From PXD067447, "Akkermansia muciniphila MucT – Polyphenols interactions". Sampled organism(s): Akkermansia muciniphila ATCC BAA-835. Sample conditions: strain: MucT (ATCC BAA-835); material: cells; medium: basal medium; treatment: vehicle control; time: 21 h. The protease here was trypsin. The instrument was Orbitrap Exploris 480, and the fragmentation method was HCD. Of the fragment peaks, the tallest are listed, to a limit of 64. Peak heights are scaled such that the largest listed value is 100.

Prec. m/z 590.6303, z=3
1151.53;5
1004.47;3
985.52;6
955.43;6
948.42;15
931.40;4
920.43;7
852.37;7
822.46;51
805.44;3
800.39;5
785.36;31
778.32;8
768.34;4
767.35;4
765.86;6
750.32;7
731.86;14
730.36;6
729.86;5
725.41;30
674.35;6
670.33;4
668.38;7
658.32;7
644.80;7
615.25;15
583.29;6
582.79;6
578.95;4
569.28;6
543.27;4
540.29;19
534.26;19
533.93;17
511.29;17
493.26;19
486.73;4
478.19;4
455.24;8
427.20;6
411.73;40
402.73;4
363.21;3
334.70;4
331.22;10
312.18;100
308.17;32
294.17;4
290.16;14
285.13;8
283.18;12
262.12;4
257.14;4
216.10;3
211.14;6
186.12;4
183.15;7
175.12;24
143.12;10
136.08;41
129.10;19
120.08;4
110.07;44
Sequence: GLHFNTDYPGKLDHR, probability 0.99
PTMs: none
Elemental formula: C79H116N24O23
Precursor mass error: +2.6 ppm
Backbone bonds with an ion: 12 of 14
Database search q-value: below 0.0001
Species: Akkermansia muciniphila
Order taken from the database: G1-L2, L12-D13
Fragment assignments:
110.07 H immonium
120.08 F immonium
136.08 Y immonium
143.12 a2
175.12 y1
186.12 GK internal
216.10 NT internal
257.14 HF-28 internal
262.12 FN internal
283.18 PGK internal
285.13 HF internal
290.16 b3-18
294.17 y2-18
308.17 b3
312.18 y2
334.70 y5^2
363.21 y6^2
402.73 y7-18^2
411.73 y7^2
455.24 b4
478.19 FNTD internal
493.26 y8^2
511.29 PGKLD internal
533.93 y13^3
534.26 y13^3 iso1
540.29 y4
569.28 b5
658.32 y11^2
668.38 y5
670.33 b6
725.41 y6
729.86 b13^2
730.36 b13^2 iso1
731.86 y12^2
767.35 b7-18
768.34 b7-17
785.36 b7
800.39 y13^2
805.44 y7-17
822.46 y7
920.43 a8
931.40 b8-17
948.42 b8
985.52 y8